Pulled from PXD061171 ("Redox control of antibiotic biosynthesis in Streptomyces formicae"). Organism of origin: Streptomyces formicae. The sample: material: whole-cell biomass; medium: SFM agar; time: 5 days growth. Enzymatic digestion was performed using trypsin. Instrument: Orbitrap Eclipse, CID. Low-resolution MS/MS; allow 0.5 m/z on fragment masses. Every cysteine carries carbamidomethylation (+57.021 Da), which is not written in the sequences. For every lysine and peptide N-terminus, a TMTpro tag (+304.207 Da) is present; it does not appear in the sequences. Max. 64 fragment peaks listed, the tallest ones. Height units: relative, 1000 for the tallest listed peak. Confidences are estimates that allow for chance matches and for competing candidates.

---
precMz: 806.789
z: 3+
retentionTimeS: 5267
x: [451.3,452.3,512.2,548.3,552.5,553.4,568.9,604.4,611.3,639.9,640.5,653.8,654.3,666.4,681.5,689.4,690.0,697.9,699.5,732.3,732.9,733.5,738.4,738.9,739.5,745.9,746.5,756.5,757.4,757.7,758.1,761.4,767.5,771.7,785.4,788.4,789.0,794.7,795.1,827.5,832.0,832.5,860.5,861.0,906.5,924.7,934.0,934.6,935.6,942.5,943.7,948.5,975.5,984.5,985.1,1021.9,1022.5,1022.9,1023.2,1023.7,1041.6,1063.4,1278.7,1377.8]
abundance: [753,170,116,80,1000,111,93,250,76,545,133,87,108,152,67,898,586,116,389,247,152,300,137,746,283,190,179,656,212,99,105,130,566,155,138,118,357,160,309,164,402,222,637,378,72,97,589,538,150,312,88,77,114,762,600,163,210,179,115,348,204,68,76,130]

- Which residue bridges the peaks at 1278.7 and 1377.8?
  Observed 99.1, residue mass 99.1, matched to valine (V).

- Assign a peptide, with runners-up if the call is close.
  FTLTPASGGAAVVDAGFTK, 99%

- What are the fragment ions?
  451.3 is y1, 552.5 is y2, 568.9 is b9(2+), 604.4 is b10(2+), 639.9 is b11(2+), 666.4 is b3, 681.5 is y3-H2O, 689.4 is b12(2+), 699.5 is y3, 733.5 is y13-H2O(2+), 738.9 is b13(2+), 756.5 is y4, 757.4 is y4 isotope, 767.5 is b4, 827.5 is y5, 832.0 is b15(2+), 860.5 is b16(2+), 934.0 is b17(2+) or y17(2+), 942.5 is y6, 943.7 is y6 isotope, 984.5 is b18(2+) or y18(2+), 1041.6 is y7, 1278.7 is b11, 1377.8 is b12